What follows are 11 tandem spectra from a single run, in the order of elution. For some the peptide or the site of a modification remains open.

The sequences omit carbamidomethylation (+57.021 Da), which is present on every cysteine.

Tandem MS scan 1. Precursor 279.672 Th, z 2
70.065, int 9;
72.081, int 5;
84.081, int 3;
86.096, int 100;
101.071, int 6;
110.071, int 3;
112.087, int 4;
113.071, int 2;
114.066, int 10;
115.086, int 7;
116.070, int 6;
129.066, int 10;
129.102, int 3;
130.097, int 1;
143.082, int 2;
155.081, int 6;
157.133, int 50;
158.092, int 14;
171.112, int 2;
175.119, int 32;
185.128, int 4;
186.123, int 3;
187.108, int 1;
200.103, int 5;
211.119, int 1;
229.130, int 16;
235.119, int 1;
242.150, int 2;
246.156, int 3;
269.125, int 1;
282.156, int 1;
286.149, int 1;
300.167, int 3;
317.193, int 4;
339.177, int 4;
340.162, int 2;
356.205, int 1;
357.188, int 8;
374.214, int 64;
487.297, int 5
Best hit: unassigned

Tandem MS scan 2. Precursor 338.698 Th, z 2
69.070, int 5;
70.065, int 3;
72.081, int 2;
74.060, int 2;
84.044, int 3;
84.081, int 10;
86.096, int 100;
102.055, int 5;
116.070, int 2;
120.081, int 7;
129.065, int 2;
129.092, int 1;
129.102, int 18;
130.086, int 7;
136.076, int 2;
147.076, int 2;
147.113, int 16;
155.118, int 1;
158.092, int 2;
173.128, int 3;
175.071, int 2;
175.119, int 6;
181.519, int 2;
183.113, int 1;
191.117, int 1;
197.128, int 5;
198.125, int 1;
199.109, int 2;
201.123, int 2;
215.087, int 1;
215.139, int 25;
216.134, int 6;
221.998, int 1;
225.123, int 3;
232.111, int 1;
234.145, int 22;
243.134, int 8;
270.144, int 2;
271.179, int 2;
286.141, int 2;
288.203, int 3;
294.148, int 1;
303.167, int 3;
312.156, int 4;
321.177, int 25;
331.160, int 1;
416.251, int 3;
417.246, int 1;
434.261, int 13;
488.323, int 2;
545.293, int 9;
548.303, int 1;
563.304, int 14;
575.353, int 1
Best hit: unassigned

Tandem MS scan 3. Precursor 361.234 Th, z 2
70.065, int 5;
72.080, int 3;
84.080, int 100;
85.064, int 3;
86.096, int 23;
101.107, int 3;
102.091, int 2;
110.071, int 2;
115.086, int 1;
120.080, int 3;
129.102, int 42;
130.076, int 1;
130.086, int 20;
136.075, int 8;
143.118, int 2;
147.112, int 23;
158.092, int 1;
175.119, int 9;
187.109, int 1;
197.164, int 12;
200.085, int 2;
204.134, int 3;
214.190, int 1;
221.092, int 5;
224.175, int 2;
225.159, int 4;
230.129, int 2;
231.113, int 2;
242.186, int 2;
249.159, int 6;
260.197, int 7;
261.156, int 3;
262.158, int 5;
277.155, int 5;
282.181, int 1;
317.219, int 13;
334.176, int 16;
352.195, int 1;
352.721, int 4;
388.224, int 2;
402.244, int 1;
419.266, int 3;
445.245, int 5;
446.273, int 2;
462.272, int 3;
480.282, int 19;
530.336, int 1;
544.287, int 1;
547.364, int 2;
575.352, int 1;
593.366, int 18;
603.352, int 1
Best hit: unidentified

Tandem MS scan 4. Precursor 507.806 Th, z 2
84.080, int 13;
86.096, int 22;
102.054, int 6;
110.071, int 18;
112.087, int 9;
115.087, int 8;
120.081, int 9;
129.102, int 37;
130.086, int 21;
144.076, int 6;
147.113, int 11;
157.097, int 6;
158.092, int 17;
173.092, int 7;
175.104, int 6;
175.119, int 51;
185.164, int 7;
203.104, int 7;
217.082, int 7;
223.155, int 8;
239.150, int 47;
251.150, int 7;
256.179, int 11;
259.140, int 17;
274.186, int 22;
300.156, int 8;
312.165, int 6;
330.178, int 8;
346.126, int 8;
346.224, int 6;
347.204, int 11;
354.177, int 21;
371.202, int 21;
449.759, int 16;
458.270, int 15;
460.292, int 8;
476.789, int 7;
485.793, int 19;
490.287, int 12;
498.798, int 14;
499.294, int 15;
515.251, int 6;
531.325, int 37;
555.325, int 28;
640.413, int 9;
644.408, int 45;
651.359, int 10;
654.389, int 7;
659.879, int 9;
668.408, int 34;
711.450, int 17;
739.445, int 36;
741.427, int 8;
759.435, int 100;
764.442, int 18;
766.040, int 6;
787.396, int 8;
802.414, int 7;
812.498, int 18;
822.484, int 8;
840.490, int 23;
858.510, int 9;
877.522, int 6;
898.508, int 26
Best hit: KGNALGVVTR - 70%
Fragment matches: 175.119 [y1], 531.325 [y5], 644.408 [y6], 371.202 [b4], 739.445 [b8], 840.490 [b9], 158.092 [y1-NH3], 259.140 [y2-NH3], 354.177 [b4-NH3], 822.484 [b9-H2O], 711.450 [a8], 812.498 [a9], 498.798 [prec-H2O^2], 499.294 [prec-NH3^2], 84.080 [Imm-K-NH3], 86.096 [Imm-L/I], 112.087 [Imm-R-NH3]

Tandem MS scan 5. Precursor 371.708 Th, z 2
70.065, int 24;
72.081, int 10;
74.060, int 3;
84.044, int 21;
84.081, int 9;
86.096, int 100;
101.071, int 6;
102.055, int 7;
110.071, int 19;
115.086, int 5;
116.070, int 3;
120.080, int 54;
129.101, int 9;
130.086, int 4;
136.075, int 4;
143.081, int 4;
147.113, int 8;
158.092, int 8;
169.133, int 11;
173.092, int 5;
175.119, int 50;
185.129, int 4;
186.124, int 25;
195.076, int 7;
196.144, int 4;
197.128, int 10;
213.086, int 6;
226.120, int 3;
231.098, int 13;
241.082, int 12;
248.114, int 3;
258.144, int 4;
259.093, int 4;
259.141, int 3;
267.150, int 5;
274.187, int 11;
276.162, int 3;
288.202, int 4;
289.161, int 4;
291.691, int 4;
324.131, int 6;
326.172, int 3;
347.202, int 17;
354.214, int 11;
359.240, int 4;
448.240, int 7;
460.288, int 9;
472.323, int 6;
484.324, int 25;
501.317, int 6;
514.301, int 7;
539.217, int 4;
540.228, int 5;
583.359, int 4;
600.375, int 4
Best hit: unknown

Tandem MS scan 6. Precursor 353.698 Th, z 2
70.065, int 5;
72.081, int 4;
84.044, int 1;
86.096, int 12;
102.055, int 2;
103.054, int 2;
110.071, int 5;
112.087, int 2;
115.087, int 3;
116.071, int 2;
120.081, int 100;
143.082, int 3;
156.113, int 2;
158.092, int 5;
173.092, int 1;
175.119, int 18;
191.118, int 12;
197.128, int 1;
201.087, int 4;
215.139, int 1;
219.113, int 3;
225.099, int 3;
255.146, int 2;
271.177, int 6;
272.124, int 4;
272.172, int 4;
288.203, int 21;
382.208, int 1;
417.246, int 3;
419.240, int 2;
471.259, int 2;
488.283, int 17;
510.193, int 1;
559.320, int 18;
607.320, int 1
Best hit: not identified

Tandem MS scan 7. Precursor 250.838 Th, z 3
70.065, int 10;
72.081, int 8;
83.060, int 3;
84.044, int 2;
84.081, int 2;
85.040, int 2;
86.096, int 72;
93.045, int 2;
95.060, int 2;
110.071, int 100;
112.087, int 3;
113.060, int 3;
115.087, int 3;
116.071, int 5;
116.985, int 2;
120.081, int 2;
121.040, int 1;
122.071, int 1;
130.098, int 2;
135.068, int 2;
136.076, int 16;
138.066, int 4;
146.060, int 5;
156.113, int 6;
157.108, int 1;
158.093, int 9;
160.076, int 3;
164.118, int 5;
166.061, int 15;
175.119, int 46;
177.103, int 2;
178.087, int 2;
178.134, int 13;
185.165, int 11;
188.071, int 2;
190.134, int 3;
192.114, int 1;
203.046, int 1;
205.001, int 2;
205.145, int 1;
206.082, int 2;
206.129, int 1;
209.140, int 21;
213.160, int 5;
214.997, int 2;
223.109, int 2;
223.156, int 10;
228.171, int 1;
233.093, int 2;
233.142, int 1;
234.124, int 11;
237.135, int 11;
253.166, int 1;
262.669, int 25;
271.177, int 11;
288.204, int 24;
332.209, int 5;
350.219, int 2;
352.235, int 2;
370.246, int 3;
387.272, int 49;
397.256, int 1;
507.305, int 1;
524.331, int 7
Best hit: no peptide assigned

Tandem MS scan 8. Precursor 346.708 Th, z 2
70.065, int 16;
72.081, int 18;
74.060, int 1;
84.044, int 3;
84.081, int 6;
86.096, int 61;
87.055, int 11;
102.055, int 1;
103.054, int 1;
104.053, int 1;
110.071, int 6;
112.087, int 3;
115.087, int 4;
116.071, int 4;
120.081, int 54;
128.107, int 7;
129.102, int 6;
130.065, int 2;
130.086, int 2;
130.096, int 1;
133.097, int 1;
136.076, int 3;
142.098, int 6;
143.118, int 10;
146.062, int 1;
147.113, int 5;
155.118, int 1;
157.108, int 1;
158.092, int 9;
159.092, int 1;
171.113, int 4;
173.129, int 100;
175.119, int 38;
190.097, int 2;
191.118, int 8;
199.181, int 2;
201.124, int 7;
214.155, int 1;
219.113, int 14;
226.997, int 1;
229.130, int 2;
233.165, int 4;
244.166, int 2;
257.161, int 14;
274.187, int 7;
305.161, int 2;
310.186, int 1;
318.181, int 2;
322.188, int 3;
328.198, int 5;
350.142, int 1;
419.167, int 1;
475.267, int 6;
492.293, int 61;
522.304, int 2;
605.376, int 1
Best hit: unassigned

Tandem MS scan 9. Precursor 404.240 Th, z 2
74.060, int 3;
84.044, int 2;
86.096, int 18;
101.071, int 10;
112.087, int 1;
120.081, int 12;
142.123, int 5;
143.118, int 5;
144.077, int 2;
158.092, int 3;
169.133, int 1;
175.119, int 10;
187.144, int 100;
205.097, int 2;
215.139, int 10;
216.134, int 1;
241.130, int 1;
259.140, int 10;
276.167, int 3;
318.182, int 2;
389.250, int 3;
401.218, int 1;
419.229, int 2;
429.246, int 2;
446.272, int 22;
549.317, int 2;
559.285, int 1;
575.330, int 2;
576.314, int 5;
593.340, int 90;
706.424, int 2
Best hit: TIFGITR - 98%
Fragment matches: 175.119 [y1], 276.167 [y2], 389.250 [y3], 446.272 [y4], 593.340 [y5], 706.424 [y6], 215.139 [b2], 419.229 [b4], 158.092 [y1-NH3], 259.140 [y2-NH3], 429.246 [y4-NH3], 575.330 [y5-H2O], 576.314 [y5-NH3], 401.218 [b4-H2O], 74.060 [a1], 187.144 [a2], 205.097 [int(FG)], 318.182 [int(IFG)], 86.096 [Imm-L/I], 112.087 [Imm-R-NH3], 120.081 [Imm-F]

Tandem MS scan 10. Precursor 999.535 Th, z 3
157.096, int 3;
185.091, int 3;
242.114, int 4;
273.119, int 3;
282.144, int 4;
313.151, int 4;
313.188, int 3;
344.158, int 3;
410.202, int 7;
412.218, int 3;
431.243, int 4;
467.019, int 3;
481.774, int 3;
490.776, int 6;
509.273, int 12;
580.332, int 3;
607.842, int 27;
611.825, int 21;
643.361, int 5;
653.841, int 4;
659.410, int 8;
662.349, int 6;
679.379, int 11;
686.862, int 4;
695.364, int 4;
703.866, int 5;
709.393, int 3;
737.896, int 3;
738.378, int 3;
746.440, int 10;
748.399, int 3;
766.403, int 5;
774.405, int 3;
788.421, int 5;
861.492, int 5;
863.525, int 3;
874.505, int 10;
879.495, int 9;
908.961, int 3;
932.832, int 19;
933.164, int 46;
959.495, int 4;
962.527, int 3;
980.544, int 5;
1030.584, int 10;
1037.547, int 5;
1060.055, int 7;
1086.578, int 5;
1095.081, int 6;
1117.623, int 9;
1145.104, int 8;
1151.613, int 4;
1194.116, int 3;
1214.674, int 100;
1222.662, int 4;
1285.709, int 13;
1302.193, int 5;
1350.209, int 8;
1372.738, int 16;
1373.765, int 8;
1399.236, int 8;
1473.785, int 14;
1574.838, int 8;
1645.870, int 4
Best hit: NIPPLGQGM[Oxidation]RTGPAAYAPLPPSPPQTVPR - 25%
Fragment matches: 1285.709 [y12], 643.361 [y12^2], 703.866 [b14^2], 679.379 [y6-H2O], 1194.116 [y23-H2O^2], 695.364 [b14-NH3^2]

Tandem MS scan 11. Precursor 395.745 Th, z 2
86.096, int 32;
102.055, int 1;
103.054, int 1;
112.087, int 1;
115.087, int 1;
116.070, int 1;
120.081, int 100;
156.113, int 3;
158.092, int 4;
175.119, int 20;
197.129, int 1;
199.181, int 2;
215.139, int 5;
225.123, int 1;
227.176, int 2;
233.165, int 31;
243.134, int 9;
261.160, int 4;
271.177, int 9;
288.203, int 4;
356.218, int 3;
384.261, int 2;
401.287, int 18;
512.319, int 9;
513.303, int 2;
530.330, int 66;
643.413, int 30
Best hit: unassigned

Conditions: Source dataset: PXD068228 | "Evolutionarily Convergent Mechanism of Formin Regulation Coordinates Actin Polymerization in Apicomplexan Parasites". Source organism: Toxoplasma gondii ME49. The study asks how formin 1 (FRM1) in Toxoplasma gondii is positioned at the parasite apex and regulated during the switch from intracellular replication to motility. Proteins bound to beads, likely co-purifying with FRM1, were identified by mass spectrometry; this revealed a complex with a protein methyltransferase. Sample details: strain: ME49; extract: in-gel tryptic digest. Protein cleavage by trypsin. For these measurements the instrument was Orbitrap Eclipse.